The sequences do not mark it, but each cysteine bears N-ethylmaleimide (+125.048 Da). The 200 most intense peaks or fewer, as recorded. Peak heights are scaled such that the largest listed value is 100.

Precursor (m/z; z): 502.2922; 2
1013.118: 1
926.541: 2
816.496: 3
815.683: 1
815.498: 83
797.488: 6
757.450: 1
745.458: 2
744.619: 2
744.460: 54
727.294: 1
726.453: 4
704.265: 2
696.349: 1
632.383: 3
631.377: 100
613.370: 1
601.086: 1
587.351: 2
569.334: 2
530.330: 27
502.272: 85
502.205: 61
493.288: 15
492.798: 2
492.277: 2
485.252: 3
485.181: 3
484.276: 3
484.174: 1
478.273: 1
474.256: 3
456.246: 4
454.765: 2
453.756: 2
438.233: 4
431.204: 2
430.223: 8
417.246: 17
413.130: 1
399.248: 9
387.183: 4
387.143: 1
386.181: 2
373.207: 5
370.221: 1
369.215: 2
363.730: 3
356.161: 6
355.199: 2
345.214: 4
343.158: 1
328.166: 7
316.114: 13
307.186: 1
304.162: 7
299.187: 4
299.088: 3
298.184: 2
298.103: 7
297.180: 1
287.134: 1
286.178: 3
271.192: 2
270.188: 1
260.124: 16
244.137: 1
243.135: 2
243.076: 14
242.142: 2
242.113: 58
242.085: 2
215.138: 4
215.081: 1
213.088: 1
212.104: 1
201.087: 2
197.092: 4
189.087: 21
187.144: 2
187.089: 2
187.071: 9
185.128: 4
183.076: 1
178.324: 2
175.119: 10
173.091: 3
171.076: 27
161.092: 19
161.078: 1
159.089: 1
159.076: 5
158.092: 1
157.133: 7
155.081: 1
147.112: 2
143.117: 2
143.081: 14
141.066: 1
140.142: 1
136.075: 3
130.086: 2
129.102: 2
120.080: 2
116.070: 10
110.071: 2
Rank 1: STALTILER
Estimated confidence: 0.99
Calculated monoisotopic mass: 1002.5710 Da; Bonds covered: 7 of 8; Measured neutral mass: 1002.570 Da; Stretches of unproven order: S1-T2
Fragment matches:
- 155.081: internal TA-H2O
- 157.133: internal AL-CO
- 158.092: y1-NH3
- 161.092: a2
- 171.076: b2-H2O
- 173.091: internal TA
- 175.119: y1
- 185.128: internal AL
- 187.144: internal LT-CO
- 189.087: b2
- 215.138: internal LT
- 242.113: b3-H2O
- 243.135: internal LE
- 260.124: b3
- 286.178: internal TAL
- 287.134: y2-NH3
- 304.162: y2
- 307.186: y5-H2O 2+
- 345.214: a4
- 355.199: b4-H2O
- 363.730: y6-H2O 2+
- 373.207: b4
- 399.248: y7-H2O 2+
- 417.246: y3
- 456.246: b5-H2O
- 474.256: b5
- 493.288: precursor-H2O 2+
- 530.330: y4
- 569.334: b6-H2O
- 613.370: y5-H2O
- 631.377: y5
- 632.383: y5 13C
- 726.453: y6-H2O
- 744.460: y6
- 745.458: y6 13C
- 797.488: y7-H2O
- 815.498: y7
- 816.496: y7 13C

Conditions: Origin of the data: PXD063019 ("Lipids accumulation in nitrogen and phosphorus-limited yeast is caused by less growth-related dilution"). The study's record names Yarrowia lipolytica and Rhodotorula toruloides. Conditions of this sample: strain: IFO0880; material: cells; method: label-free data-dependent acquisition, Orbitrap Fusion Lumos. Digestion: trypsin. The fragmentation method was HCD.